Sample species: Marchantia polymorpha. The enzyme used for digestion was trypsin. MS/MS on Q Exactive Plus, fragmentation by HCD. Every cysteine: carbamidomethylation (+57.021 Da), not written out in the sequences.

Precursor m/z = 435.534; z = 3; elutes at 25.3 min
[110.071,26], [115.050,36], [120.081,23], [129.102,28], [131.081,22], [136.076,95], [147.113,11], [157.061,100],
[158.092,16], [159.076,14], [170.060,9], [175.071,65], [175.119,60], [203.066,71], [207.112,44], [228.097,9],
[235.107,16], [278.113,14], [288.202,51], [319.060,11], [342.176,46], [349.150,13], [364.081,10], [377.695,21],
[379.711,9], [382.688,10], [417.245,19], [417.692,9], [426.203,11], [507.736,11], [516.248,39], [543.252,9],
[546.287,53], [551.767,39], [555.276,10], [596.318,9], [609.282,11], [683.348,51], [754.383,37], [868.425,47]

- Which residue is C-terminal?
  That is arginine (R).

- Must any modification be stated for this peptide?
  No reportable modification.

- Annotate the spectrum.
  175.119	y(1)
288.202	y(2)
417.245	y(3)
546.287	y(4)
683.348	y(5)
342.176	y(5)++
754.383	y(6)
377.695	y(6)++
868.425	y(7)
516.248	y(8)++
551.767	y(9)++
609.282	y(10)++
203.066	b(2)
158.092	y(1)-NH3
426.203	y(7)-NH3++
507.736	y(8)-NH3++
543.252	y(9)-NH3++
175.071	a(2)
207.112	internal-AY-CO
235.107	internal-AY
278.113	internal-YN
349.150	internal-AYN
110.071	imm. H
136.076	imm. Y

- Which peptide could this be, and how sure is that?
    SDAYNAHEEIR [0.99]

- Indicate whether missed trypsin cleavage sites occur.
  None.

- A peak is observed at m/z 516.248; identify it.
  You are looking at y(8)++ at m/z 516.248, which corresponds to the last 8 residues (YNAHEEIR), charge 2+.

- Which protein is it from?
  Uncharacterized protein (AXG93_786s1150, A0A176WI69), residues 524 to 534; number of other genes with the same peptide: 3.